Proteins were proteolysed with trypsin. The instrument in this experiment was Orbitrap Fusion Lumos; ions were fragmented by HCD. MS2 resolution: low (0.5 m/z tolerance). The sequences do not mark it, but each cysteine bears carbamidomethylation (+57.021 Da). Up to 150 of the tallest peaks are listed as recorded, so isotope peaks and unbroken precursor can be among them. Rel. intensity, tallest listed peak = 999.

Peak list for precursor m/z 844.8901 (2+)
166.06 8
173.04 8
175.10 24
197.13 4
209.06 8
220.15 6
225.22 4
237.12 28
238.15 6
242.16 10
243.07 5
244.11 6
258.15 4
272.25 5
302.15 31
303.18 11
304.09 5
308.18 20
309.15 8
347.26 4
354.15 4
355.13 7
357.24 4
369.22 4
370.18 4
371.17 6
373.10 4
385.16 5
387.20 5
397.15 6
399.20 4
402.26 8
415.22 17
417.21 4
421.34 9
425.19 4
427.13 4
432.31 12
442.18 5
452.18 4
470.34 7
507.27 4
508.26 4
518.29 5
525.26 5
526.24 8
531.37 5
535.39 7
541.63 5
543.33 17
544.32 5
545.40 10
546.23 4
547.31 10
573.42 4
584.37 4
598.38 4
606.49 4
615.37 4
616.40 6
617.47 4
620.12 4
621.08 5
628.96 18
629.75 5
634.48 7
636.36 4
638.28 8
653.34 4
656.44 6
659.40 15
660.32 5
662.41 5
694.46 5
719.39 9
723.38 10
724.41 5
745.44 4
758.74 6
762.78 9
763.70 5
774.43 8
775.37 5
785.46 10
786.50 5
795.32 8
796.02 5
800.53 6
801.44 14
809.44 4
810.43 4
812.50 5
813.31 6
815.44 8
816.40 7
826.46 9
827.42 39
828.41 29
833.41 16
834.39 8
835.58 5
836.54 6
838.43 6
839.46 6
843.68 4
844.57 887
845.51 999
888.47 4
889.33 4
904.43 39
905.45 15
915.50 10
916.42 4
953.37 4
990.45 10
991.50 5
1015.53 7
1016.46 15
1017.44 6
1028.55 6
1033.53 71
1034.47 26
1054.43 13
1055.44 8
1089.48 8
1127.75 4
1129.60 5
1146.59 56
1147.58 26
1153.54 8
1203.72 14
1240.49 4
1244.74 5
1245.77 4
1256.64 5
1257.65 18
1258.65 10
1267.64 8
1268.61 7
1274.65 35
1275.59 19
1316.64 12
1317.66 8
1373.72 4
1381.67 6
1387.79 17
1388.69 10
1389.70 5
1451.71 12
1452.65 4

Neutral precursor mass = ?
The expression (m/z − 1.00728) × 2 evaluates to 1687.766 Da.

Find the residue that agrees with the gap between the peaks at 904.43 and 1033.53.
Between the peaks lies a gap of 129.10, matching glutamate (E), for which the residue mass is 129.04.

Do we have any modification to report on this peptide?
No modification to report.

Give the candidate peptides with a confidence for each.
GDEIQIEANGDDEKR (confidence 99%)

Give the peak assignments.
y1 175.10
y3 432.31
y4 547.31
y5 662.41
y6 719.39
y7 833.41
y7 2+ 417.21
y8 904.43
y9 1033.53
y10 1146.59
y11 1274.65
y12 1387.79
b2 173.04
b3 302.15
b4 415.22
b5 543.33
b6 656.44
b7 785.46
y7-H2O 815.44
y9-H2O 1015.53
y9-NH3 1016.46
y10-NH3 1129.60
y11-H2O 1256.64
b4-H2O 397.15
b5-H2O 525.26
b5-NH3 526.24
b8-H2O 838.43
b9-NH3 953.37
b12-NH3 1240.49
a4 387.20
b5 iso1 544.32
b7 iso1 786.50
y7 iso1 834.39
y8 iso1 905.45
y9-NH3 iso1 1017.44
y9 iso1 1034.47
y10 iso1 1147.58
y11 iso1 1275.59
y12 iso1 1388.69